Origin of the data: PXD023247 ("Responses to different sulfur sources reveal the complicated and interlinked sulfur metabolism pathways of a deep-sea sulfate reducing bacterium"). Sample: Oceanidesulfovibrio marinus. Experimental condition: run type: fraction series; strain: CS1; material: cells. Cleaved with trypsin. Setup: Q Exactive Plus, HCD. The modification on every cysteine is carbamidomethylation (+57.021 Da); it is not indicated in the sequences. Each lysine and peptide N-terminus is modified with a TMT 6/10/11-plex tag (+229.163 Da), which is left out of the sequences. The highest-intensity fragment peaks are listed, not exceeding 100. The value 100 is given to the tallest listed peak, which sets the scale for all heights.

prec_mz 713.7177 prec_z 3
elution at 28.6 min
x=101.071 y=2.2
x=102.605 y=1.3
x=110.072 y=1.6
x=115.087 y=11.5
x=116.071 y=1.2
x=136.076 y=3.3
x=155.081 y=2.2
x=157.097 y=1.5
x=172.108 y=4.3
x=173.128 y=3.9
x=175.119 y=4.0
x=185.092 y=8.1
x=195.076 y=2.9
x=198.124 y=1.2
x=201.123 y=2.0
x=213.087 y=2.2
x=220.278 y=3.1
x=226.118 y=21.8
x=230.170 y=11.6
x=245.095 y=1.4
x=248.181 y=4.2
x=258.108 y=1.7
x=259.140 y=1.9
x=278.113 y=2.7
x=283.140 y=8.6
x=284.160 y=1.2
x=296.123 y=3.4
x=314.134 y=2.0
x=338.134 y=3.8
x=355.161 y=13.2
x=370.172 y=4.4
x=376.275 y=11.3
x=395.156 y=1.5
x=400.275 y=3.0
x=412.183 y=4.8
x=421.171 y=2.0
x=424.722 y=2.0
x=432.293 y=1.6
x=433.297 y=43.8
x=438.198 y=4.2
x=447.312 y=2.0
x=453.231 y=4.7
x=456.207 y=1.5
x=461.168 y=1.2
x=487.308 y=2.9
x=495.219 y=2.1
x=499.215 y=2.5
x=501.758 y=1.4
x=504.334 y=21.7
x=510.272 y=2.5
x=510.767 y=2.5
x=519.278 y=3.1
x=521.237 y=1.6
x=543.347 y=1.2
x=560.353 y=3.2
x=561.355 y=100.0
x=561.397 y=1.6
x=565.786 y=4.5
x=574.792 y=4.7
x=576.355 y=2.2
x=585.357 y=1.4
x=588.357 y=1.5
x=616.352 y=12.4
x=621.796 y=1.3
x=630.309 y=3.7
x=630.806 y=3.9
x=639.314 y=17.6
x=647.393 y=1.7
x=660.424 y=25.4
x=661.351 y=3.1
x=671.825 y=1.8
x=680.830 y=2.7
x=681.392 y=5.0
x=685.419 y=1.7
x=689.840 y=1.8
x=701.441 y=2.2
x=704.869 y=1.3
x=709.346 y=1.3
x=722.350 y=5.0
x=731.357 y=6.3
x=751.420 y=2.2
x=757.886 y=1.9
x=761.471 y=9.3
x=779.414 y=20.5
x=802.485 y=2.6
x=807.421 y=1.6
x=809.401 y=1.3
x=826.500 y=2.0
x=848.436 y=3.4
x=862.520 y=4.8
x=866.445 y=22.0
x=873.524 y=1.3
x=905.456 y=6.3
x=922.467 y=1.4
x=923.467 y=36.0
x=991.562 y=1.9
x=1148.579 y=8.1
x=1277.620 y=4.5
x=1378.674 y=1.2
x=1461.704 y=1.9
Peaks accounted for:
* 376.275 = y1 +K
* 433.297 = y2 +G
* 504.334 = y3 +A
* 561.355 = y4 +G
* 660.424 = y5 +V
* 761.471 = y6 +T
* 862.520 = y7 +T
* 991.562 = y8 +E
* 400.275 = b2 +GL
* 487.308 = b3 +S
* 616.352 = b4 +E
* 779.414 = b5 +Y
* 866.445 = b6 +S
* 923.467 = b7 +G
* 1148.579 = b9 +PQ
* 1277.620 = b10 +E
* 1378.674 = b11 +T
* 543.347 = y4-H2O
* 848.436 = b6-H2O
* 905.456 = b7-H2O
* 1461.704 = b12-H2O
* 588.357 = a4
* 751.420 = a5
* 155.081 = GP internal
* 157.097 = VG internal
* 173.128 = LS-CO internal
* 198.124 = PQ-CO internal
* 201.123 = LS internal
* 226.118 = PQ internal
* 258.108 = QE internal
* 283.140 = GPQ internal
* 355.161 = PQE internal
* 370.172 = SGPQ internal
* 412.183 = GPQE internal
* 456.207 = PQET internal
* 101.071 = immonium Q
* 136.076 = immonium Y
* 230.170 = intact tag
Best match: GLSEYSGPQETTVGAGK
Probability correct: 0.99
Competing matches: nothing close
Mods: only the fixed ones
Elemental formula: C87[13C]8H153N21[15N]2O32
Calculated mass: 2138.1261 Da
Precursor error: +2.4 ppm
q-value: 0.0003
Protein: BCCT family transporter (DQK91_16910, A0A6P1ZCM1)
Protein positions: 504-520
Protein's organism: Oceanidesulfovibrio marinus
Residues whose order the peaks leave open: G1-L2, P8-Q9